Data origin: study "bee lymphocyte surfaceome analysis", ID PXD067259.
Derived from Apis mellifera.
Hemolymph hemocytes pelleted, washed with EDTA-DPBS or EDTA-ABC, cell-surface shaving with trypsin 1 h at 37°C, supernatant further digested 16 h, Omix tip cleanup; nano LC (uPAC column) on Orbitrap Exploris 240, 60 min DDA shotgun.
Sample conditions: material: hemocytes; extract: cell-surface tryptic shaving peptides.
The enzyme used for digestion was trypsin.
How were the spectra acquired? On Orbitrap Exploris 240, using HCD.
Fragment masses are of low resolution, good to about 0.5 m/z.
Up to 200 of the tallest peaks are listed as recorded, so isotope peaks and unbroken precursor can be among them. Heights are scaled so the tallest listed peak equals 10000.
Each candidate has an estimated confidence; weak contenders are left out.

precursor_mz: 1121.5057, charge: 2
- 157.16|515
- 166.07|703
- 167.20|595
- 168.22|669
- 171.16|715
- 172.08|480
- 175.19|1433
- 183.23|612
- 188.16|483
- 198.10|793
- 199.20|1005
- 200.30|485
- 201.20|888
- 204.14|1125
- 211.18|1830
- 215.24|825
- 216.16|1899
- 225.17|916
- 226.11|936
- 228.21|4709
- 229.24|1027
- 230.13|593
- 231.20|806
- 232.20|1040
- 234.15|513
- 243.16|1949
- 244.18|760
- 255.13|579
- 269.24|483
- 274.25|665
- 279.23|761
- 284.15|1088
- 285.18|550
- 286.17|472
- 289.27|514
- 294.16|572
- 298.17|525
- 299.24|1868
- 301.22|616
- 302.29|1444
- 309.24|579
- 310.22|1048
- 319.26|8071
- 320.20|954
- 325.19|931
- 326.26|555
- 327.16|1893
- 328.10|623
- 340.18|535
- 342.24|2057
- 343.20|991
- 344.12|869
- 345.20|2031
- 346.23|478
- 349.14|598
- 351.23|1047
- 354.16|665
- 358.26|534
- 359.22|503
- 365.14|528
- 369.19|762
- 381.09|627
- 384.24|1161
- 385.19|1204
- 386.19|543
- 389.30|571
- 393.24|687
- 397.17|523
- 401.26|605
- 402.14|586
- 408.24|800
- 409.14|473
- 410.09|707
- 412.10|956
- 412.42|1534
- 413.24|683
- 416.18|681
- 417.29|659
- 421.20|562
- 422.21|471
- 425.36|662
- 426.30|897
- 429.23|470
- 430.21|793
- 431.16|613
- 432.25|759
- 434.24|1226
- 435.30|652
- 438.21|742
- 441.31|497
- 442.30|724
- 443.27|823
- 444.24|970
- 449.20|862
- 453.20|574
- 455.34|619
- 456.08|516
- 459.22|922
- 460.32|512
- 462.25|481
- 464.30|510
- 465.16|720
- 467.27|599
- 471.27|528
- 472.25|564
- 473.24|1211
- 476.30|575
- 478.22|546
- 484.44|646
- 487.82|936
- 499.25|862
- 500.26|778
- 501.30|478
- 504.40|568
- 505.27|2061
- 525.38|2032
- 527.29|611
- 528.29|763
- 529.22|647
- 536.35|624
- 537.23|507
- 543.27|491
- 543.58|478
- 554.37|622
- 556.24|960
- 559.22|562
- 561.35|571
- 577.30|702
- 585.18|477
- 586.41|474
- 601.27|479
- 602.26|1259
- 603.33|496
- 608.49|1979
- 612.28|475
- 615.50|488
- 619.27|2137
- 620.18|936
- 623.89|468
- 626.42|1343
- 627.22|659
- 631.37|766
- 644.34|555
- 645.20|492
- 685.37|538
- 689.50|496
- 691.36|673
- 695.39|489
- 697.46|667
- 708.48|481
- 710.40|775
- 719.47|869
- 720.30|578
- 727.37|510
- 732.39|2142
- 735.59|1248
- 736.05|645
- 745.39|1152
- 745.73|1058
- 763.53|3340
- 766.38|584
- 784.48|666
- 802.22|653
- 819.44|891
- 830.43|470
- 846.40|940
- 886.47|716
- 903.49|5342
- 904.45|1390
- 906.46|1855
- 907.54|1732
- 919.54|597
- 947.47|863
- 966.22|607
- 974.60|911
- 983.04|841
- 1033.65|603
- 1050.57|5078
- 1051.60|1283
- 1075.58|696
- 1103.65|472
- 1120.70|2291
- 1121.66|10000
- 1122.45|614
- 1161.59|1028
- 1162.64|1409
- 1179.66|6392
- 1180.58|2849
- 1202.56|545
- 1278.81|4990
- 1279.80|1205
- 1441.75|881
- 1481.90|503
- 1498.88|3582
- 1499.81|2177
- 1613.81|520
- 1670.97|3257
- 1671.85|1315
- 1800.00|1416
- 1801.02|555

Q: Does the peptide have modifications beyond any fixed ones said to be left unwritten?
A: No, nothing to report.

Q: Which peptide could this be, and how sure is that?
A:
  VQNTEGDGYVEFGNLNADSGR (prob. 0.99)

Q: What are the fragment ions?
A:
* 157.16 = y1-H2O
* 175.19 = y1
* 211.18 = b2-NH3
* 228.21 = b2
* 232.20 = y2
* 301.22 = y3-H2O
* 319.26 = y3
* 325.19 = b3-NH3
* 342.24 = b3
* 425.36 = b4-H2O
* 426.30 = b4-NH3
* 434.24 = y4
* 443.27 = b4
* 505.27 = y5
* 554.37 = b5-H2O
* 612.28 = b6-NH3
* 619.27 = y6
* 620.18 = y6 M+1
* 727.37 = b7-NH3
* 732.39 = y7
* 784.48 = b8-NH3
* 846.40 = y8
* 886.47 = y9-NH3
* 903.49 = y9
* 904.45 = y9 M+1
* 947.47 = b9-NH3
* 1050.57 = y10
* 1051.60 = y10 M+1
* 1161.59 = y11-H2O
* 1179.66 = y11
* 1180.58 = y11 M+1
* 1278.81 = y12
* 1279.80 = y12 M+1
* 1441.75 = y13
* 1498.88 = y14
* 1499.81 = y14 M+1
* 1613.81 = y15
* 1670.97 = y16
* 1671.85 = y16 M+1
* 1800.00 = y17
* 1801.02 = y17 M+1

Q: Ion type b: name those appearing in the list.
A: b2, b3 and b4.